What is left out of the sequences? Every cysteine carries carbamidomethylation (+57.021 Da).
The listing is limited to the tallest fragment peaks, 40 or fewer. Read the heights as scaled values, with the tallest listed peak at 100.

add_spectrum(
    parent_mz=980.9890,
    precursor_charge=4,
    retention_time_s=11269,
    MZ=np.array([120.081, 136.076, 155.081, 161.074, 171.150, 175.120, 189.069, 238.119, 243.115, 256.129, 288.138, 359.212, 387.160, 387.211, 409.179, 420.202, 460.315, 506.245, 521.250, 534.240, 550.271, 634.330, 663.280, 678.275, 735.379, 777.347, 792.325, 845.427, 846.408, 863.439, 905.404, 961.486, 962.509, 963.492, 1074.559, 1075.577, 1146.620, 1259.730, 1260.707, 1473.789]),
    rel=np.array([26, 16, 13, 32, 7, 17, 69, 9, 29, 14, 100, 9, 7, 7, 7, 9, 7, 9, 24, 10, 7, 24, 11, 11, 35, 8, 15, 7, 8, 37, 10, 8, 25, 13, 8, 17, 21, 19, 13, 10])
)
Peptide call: GMVVPGTMFEELGFNYIGPVDGHDVIALVQTLTNMR, high
PTMs: none
Chemical formula: C175H274N44O52S3
Theoretical neutral mass: 3919.9311 Da
Precursor mass error: -1.1 ppm
Matched intensity: 78%
Backbone bonds with an ion: 14 of 35
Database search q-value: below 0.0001
From protein: 1-deoxy-D-xylulose-5-phosphate synthase (dxs, B4EU31)
Protein positions: 235-270
Neutral mass: 3919.927 Da
Order not fixed by the main ion series: G1-M2, P5-H23, D24-V25, N34-M35
Fragment ions:
175.120: y1 +R
420.202: y3 +NM
521.250: y4 +T
634.330: y5 +L
735.379: y6 +T
863.439: y7 +Q
962.509: y8 +V
1075.577: y9 +L
1146.620: y10 +A
1259.730: y11 +I
1473.789: y13 +DV
189.069: b2 +GM
288.138: b3 +V
387.211: b4 +V
845.427: y7-H2O
846.408: y7-NH3
161.074: a2
359.212: a4
155.081: int. PG
238.119: int. PGT-H2O
256.129: int. PGT
534.240: int. PGTMF
663.280: int. PGTMFE
120.081: immonium F
136.076: immonium Y

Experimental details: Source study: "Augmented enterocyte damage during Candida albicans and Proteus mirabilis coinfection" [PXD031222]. Species in the dataset: Candida albicans and Proteus mirabilis HI4320. Sample details: strain: HI4320; medium: KBM cell culture medium; treatment: none (unconditioned medium); time: 5 h. Enzymatic digestion was performed using trypsin. MS instrument: Q Exactive HF.